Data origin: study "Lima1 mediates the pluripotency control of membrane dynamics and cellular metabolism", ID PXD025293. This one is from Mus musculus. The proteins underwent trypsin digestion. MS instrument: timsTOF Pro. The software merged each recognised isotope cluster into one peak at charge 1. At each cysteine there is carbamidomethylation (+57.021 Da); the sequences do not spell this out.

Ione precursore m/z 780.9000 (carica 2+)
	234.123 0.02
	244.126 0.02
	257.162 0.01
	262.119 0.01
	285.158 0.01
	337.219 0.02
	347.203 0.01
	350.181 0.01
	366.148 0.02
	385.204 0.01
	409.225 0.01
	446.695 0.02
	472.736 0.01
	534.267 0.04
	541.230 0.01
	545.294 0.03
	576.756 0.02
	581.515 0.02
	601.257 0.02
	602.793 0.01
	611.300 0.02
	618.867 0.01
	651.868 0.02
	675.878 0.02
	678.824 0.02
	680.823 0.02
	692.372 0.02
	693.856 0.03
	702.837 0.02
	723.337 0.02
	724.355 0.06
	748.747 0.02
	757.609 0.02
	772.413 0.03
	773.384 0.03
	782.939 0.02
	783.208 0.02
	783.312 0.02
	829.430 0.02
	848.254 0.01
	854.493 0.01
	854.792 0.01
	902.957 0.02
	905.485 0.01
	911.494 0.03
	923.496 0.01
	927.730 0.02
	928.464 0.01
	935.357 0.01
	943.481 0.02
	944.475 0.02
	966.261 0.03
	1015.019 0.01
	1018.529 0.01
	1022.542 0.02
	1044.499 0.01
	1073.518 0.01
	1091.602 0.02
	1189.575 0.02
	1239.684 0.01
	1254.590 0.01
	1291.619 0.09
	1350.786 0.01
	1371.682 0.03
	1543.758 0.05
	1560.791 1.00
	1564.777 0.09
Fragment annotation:
* 545.294 = y4
* 692.372 = y5 +F
* 829.430 = y6 +H
* 943.481 = y7 +N
* 602.793 = y9^2+ +NF
* 1291.619 = y10 +S
* 724.355 = y12^2+ +GV
* 693.856 = b12^2+
* 1073.518 = y8-NH3
* 1560.791 = precursor
First choice: LGVSNFNHFQIER
Probability correct: 90%
Other candidates: nothing close
Modified residues: none; Molecular formula: C70H105N21O20; Calculated mass: 1559.7845 Da; Bond coverage: 8 of 12; Measured neutral mass: 1559.785 Da; Specificity: one end was not made by the enzyme